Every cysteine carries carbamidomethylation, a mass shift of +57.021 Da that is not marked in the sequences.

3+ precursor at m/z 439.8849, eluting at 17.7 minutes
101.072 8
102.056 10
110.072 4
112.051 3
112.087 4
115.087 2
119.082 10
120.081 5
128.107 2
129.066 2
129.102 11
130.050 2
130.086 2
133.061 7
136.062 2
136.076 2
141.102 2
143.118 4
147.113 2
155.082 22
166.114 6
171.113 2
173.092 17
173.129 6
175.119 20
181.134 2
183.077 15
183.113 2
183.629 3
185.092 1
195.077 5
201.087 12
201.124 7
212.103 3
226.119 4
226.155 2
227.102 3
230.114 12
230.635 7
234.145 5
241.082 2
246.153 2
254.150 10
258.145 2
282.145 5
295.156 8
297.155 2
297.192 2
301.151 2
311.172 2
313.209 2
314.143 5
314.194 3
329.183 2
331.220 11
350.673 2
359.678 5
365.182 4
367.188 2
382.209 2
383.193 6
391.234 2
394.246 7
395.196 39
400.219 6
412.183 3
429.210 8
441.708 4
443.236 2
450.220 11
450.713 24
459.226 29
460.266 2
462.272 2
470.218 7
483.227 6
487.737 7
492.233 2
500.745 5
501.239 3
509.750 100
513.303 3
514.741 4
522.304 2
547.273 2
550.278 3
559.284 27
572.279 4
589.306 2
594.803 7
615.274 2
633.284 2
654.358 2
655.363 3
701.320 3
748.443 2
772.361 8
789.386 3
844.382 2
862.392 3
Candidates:
1) EAVTQAEEERR - secure
Elemental formula: C52H88N18O22
Theoretical neutral mass: 1316.6321 Da
Precursor mass error: +0.6 ppm
Share of listed intensity explained: 68%
Backbone bonds with an ion: 10 of 10
Stretches of unproven order: none
Explained peaks:
175.12	y1
331.22	y2
166.11	y2^2+
460.27	y3
230.64	y3^2+
589.31	y4
295.16	y4^2+
359.68	y5^2+
789.39	y6
395.20	y6^2+
459.23	y7^2+
509.75	y8^2+
559.28	y9^2+
594.80	y10^2+
201.09	b2
313.21	y2-H2O
314.19	y2-NH3
443.24	y3-NH3
701.32	y5-NH3
350.67	y5-H2O^2+
772.36	y6-NH3
450.22	y7-H2O^2+
450.71	y7-NH3^2+
500.75	y8-H2O^2+
501.24	y8-NH3^2+
550.28	y9-H2O^2+
183.08	b2-H2O
282.15	b3-H2O
383.19	b4-H2O
102.06	a1
173.09	a2
143.12	int. AV-CO
171.11	int. AV
173.13	int. VT-CO
183.11	int. VT-H2O
201.12	int. VT
212.10	int. TQ-H2O
230.11	int. TQ
301.15	int. TQA
311.17	int. VTQ-H2O
329.18	int. VTQ
400.22	int. AVTQ
101.07	immonium Q
112.09	immonium R-NH3

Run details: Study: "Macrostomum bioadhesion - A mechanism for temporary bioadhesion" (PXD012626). The sample analysed here came from Macrostomum lignano. Recorded for this sample: strain: DV1; material: tail tissue; extract: deglycosylated. Proteolytic enzyme: trypsin. The instrument in this experiment was Q Exactive; ions were fragmented by HCD.